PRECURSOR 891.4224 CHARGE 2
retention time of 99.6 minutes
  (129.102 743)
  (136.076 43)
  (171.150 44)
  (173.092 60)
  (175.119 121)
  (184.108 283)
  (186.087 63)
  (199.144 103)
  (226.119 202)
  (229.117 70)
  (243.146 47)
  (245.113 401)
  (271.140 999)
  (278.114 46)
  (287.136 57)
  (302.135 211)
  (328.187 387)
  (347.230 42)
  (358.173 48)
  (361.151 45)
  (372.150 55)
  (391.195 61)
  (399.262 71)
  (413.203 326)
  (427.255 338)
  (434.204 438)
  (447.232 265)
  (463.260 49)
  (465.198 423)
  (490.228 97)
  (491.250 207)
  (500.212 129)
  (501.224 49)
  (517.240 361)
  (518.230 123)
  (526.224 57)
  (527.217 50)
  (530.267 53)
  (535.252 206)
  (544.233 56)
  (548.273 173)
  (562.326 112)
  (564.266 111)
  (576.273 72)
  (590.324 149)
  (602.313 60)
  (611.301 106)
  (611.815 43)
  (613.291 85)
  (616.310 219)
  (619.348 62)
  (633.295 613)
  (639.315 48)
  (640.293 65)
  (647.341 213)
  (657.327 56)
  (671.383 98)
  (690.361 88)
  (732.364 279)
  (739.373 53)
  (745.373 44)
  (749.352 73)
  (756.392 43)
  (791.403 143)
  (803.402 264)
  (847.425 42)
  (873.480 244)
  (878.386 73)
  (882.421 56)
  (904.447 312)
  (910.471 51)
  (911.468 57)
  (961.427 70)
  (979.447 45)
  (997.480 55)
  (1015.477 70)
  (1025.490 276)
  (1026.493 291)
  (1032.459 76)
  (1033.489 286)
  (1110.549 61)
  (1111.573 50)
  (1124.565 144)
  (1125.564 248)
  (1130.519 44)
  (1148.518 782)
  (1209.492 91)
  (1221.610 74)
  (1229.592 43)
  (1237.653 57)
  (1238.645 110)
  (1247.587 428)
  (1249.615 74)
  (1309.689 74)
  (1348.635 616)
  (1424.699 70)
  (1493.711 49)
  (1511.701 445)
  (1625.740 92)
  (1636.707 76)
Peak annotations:
- 175.119: y1
- 447.232: y5
- 576.273: y6
- 633.295: y7
- 732.364: y8
- 803.402: y9
- 904.447: y10
- 1033.489: y11
- 1148.518: y12
- 1247.587: y13
- 1348.635: y14
- 1511.701: y15
- 1625.740: y16
- 271.140: b2
- 434.204: b3
- 535.252: b4
- 749.352: b6
- 878.386: b7
- 358.173: y8-17^2
- 1015.477: y11-18
- 518.230: b4-17
- 616.310: b5-18
- 961.427: b8-18
- 1032.459: b9-18
- 129.102: a1
- 243.146: a2
- 882.421: precursor-18^2
- 173.092: int TA
- 278.114: int NY
- 302.135: int ETA
- 136.076: immonium Y
Proposed sequence: (cam)-VNYTVDETAVGEGGSAR, 0.80
Neutral mass: 1780.830 Da

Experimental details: Proteins were proteolysed with trypsin. For these measurements the instrument was Q Exactive and fragmentation was done by HCD.